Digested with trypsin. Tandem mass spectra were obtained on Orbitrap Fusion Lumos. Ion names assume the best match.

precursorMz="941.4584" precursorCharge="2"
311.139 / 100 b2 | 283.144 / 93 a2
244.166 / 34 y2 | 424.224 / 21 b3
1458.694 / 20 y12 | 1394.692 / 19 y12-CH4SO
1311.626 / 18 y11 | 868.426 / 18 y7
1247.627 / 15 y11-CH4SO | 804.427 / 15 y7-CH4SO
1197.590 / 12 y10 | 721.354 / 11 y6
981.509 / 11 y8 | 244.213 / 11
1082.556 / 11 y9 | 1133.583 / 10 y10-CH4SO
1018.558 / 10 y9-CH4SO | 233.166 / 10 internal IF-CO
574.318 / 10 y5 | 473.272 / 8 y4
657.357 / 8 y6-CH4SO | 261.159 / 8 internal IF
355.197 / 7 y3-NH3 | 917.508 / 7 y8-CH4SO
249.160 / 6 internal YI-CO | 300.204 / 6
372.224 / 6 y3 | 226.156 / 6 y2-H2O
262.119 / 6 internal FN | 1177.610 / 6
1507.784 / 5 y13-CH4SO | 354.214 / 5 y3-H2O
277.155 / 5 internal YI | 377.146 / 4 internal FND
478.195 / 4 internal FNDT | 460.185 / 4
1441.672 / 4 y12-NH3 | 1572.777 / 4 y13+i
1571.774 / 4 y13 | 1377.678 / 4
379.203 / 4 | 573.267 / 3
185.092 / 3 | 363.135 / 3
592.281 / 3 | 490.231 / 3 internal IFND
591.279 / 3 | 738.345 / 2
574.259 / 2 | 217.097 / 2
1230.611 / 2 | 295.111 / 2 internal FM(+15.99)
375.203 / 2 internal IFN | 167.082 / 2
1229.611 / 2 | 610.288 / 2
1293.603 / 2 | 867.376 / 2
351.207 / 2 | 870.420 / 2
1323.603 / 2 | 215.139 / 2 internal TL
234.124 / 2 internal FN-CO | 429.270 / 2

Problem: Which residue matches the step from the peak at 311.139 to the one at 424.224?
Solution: gap=113.085; residue=leucine or isoleucine (L/I); residue mass=113.084

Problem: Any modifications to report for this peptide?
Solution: Yes. To report: oxidation on M10.

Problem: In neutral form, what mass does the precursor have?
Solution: 1880.902 Da, obtained as 2 × (m/z − 1.00728).

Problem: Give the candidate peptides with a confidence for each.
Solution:
* FYIFNDTLFM(+15.99)TTQPK	99%

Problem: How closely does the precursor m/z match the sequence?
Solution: The m/z should be 941.4582 in theory, so the error is +0.2 ppm.

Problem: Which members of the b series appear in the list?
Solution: b2 and b3.

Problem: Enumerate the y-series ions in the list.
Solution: y2, y3, y4, y5, y6, y7, y8, y9, y10, y11, y12 and y13.

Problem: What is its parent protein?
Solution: Rho GTPase activating protein, putative (EHI_187110, C4LVS8), residues 298 to 312.